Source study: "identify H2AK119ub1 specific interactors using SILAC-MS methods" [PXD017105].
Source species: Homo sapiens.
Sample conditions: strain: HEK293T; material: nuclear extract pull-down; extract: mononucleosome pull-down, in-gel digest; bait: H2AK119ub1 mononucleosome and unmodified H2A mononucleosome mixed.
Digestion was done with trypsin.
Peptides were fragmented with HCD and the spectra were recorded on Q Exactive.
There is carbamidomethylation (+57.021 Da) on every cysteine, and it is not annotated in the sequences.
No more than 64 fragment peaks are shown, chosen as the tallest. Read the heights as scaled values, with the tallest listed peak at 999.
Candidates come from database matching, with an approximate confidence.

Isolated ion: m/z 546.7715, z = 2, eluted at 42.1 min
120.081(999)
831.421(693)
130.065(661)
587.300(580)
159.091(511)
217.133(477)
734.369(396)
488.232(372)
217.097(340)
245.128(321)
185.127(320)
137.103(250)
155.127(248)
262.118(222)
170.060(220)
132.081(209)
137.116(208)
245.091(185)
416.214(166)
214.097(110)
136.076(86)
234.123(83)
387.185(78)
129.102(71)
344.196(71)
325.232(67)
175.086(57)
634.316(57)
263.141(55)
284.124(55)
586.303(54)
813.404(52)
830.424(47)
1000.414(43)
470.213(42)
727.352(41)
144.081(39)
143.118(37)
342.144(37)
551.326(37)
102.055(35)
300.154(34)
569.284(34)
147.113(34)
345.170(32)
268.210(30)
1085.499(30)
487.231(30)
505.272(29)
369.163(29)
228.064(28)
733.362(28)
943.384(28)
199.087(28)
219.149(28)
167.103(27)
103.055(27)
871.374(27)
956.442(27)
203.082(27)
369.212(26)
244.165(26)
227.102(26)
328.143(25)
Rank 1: FNPFVTSDR[+10.0083], firm
Chemical formula: C43[13C]6H71N9[15N]4O15
Calculated monoisotopic mass: 1091.5275 Da
Precursor mass error: +0.8 ppm
Matched intensity: 55%
Precursor neutral mass: 1091.528 Da
Residues the ladder does not order: F1-N2
Peak identities: {"120.081": "immonium F", "185.127": "y1", "217.133": "internal PF-CO", "234.123": "a2", "245.091": "b2-NH3", "245.128": "internal PF", "262.118": "b2", "300.154": "y2", "342.144": "b3-NH3", "344.196": "internal PFV", "387.185": "y3", "416.214": "y7(2+)", "488.232": "y4", "569.284": "y5-H2O", "587.300": "y5", "734.369": "y6", "813.404": "y7-H2O", "831.421": "y7"}